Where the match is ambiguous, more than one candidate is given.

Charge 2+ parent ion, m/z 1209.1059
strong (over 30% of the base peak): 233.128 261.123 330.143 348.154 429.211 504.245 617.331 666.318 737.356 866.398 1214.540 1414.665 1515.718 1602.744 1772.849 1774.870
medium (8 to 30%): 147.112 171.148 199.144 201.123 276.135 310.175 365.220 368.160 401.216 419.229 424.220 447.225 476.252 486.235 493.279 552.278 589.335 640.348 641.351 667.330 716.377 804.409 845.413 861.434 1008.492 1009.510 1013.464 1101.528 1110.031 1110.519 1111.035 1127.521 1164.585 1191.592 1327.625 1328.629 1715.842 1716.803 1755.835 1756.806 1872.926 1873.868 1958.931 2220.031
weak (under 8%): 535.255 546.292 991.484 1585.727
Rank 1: VVPYSVGISTSLSNFEANQNYK (prob. 0.99)
Chemical formula: C108H165N27O36; Error: +2.6 ppm; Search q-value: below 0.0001; Protein match: Isoleucine--tRNA ligase (ileS, Q6MKX0); Neutral mass: 2416.197 Da; Residues the ladder does not order: P3-Y4
What each peak is: 147.112 y1+ | 310.175 y2+ | 424.220 y3+ | 552.278 y4+ | 666.318 y5+ | 737.356 y6+ | 866.398 y7+ | 1013.464 y8+ | 1127.521 y9+ | 1214.540 y10+ | 1327.625 y11+ | 1414.665 y12+ | 1515.718 y13+ | 1602.744 y14+ | 1715.842 y15+ | 1772.849 y16+ | 1958.931 y18+ | 1110.031 y20++ | 199.144 b2+ | 546.292 b5+ | 535.255 y4-NH3+ | 1585.727 y14-NH3+ | 1755.835 y16-NH3+ | 1101.528 y20-NH3++ | 171.148 a2+ | 201.123 int(IS) | 233.128 int(PY-CO) | 261.123 int(PY) | 330.143 int(PYS-H2O) | 348.154 int(PYS) | 447.225 int(VPYS) | 504.245 int(PYSVG) | 617.331 int(PYSVGI) | 1328.629 y11+ iso1

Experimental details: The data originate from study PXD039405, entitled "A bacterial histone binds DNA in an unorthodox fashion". Sample details: organism: Bdellovibrio bacteriovorus; material: cells; extract: whole cell extract; method: Q Exactive, HCD, 120 min gradient. Digestion of the proteins employed trypsin. The peptide ions were fragmented by HCD.